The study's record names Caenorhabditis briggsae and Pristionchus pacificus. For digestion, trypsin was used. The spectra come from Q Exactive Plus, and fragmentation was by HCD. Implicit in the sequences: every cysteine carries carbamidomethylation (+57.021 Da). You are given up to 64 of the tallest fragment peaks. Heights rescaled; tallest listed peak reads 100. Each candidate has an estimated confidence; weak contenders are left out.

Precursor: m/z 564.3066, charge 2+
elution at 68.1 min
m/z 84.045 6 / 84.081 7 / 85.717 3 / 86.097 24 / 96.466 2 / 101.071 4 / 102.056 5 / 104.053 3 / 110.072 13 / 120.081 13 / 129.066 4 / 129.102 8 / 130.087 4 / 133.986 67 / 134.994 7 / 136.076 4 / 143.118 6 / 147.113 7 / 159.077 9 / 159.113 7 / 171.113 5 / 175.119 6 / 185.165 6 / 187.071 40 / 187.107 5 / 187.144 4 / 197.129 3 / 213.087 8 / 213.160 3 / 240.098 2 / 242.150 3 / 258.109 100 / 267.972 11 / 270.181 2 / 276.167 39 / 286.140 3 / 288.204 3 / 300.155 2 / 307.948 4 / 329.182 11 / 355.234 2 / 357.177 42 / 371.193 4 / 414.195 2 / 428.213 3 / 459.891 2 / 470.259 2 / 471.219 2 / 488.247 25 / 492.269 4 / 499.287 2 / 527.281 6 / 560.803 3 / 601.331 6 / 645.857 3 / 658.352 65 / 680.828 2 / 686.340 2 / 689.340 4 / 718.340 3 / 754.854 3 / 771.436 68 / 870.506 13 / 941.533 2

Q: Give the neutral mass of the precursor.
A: The expression (m/z − 1.00728) × 2 evaluates to 1126.599 Da.

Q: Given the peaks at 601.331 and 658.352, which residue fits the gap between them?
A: The distance between the peaks is 57.021, which fits the residue mass of glycine (G), 57.021.

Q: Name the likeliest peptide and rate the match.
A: DAAVIGIPDTR
Confidence: firm, 99%

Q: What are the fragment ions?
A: 86.097 -> imm. L/I; 143.118 -> AV-28 internal; 159.077 -> a2; 171.113 -> AV internal; 175.119 -> y1; 185.165 -> VI-28 internal; 187.071 -> b2; 213.087 -> PD internal; 213.160 -> VI internal; 240.098 -> b3-18; 242.150 -> AAV internal; 258.109 -> b3; 270.181 -> VIG internal; 276.167 -> y2; 329.182 -> a4; 355.234 -> AAVI internal; 357.177 -> b4; 470.259 -> b5; 471.219 -> y4-17; 488.247 -> y4; 499.287 -> a6; 527.281 -> b6; 601.331 -> y5; 658.352 -> y6; 771.436 -> y7; 870.506 -> y8; 941.533 -> y9